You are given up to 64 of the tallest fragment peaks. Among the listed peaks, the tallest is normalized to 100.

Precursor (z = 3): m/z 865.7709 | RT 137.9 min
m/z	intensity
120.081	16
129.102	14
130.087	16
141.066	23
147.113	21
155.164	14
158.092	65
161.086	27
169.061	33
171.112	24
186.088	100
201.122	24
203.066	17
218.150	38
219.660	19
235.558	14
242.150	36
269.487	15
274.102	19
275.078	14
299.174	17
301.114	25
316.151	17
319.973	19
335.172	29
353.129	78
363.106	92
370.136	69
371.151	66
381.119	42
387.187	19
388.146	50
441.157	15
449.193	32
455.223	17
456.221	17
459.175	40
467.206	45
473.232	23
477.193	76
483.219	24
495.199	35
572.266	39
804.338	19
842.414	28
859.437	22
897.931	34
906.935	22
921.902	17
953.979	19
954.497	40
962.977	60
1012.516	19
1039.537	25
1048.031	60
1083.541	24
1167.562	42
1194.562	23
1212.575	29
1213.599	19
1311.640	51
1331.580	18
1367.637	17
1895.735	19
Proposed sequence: NADSIAVIQDGTVVEEGTHNDLVAK (prob. 0.99)
Precursor error: +3.3 ppm; Bond coverage: 13 of 24; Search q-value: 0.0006; Protein's organism: Physcomitrium patens; Order taken from the database: N1-A2, I8-Q9, D10-V13, G17-V23
Matched peaks: [(129.102, "y(1)-H2O"), (130.087, "y(1)-NH3"), (147.113, "y(1)"), (158.092, "a(2)"), (169.061, "b(2)-NH3"), (171.112, "internal AV"), (186.088, "b(2)"), (201.122, "y(2)-NH3"), (203.066, "internal DS"), (218.150, "y(2)"), (242.150, "internal IQ"), (274.102, "internal ADS"), (301.114, "b(3)"), (316.151, "internal DSI"), (370.136, "b(4)-H2O"), (387.187, "internal ADSI"), (388.146, "b(4)"), (483.219, "b(5)-H2O"), (572.266, "b(6)"), (842.414, "y(16)²⁺"), (897.931, "y(17)-NH3²⁺"), (953.979, "y(18)-H2O²⁺"), (954.497, "y(9)"), (962.977, "y(18)²⁺"), (1012.516, "y(19)²⁺"), (1048.031, "y(20)²⁺"), (1083.541, "y(10)"), (1167.562, "b(12)-H2O"), (1194.562, "y(11)-H2O"), (1212.575, "y(11)"), (1311.640, "y(12)")]

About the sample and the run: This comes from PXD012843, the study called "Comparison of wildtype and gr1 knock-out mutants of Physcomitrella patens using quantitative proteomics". The sample originates from Physcomitrium patens. Conditions of this sample: material: protonema; treatment: low light; mixed genotypes: wild type background (plastid roGFP2 sensor line) and gr1 knockout. The sample was digested using trypsin. Peptides were fragmented with HCD and the spectra were recorded on Q Exactive.